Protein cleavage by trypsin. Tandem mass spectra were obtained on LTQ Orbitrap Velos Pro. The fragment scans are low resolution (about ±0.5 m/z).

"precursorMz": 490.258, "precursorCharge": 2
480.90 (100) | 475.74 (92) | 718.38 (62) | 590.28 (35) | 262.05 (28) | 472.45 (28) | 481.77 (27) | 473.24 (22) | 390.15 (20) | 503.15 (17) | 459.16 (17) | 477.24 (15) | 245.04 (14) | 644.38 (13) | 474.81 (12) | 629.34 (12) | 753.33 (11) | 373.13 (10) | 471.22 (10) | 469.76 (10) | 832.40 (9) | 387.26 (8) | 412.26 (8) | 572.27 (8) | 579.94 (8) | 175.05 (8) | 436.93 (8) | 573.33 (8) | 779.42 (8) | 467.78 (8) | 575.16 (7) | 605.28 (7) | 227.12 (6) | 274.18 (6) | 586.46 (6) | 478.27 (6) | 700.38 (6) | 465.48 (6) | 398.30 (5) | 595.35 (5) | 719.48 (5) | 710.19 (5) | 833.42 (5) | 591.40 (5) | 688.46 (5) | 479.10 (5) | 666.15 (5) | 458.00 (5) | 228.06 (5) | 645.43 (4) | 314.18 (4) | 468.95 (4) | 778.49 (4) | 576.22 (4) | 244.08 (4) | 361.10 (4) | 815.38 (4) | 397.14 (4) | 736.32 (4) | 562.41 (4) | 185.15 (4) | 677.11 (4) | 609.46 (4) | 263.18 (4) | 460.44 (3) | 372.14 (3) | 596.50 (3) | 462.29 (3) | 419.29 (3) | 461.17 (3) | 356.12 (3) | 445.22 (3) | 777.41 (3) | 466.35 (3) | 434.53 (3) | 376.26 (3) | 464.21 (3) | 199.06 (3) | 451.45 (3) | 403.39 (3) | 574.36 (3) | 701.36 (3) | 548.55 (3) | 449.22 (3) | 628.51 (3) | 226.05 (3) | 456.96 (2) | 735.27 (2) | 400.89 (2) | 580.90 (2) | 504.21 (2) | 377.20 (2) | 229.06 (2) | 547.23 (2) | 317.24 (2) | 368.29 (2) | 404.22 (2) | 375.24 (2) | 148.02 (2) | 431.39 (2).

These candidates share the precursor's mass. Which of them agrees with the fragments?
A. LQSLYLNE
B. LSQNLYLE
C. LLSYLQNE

It's C: LLSYLQNE.

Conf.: 0.99
Peak identities:
mz,ion
148.02,y1
227.12,b2
244.08,y2-H2O
245.04,y2-NH3
262.05,y2
314.18,b3
372.14,y3-H2O
373.13,y3-NH3
390.15,y3
459.16,b4-H2O
477.24,b4
478.27,b4 13C
480.90,precursor-H2O++
503.15,y4
504.21,y4 13C
572.27,b5-H2O
590.28,b5
591.40,b5 13C
700.38,b6-H2O
718.38,b6
719.48,b6 13C
735.27,y6-H2O
736.32,y6-NH3
753.33,y6
815.38,b7-NH3
832.40,b7
833.42,b7 13C